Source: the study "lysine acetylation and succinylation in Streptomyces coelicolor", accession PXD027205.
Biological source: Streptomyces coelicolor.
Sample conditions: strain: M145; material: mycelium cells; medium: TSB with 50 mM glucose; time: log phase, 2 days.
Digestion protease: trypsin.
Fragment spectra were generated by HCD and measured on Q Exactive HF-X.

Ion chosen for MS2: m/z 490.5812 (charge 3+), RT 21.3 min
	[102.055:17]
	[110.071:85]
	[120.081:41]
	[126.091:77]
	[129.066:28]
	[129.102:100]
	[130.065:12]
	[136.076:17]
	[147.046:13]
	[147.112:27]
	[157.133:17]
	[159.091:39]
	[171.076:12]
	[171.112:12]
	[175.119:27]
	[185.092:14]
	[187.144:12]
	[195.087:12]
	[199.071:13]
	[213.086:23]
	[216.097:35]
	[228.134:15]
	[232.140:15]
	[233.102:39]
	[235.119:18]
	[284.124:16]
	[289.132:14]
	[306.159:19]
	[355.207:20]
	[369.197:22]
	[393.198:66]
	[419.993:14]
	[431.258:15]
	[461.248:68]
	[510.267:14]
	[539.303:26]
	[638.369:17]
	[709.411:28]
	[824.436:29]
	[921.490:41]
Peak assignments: y1 175.119, y2 232.140, y3 369.197, y4 539.303, y5 638.369, y6 709.411, y6(2+) 355.207, y7 824.436, y8 921.490, y8(2+) 461.248, b2 216.097, b2-NH3 199.071, internal AV 171.112, internal PD-CO 185.092, internal HG 195.087, internal PD 213.086, internal PDA 284.124, imm H 110.071, imm F 120.081, imm K(ac)-NH3 126.091, imm W 159.091
ID: TNWFPDAVK(ac)HGR 0.99
Theoretical neutral mass: 1468.7211 Da | Error: +0.4 ppm | Matched intensity: 58% | Bonds covered: 9 of 11 | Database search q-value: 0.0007 | Protein match: Isoleucine--tRNA ligase (ileS, Q9S2X5) | Position in protein: 430-441 | Organism: Streptomyces coelicolor | Observed mass: 1468.722 Da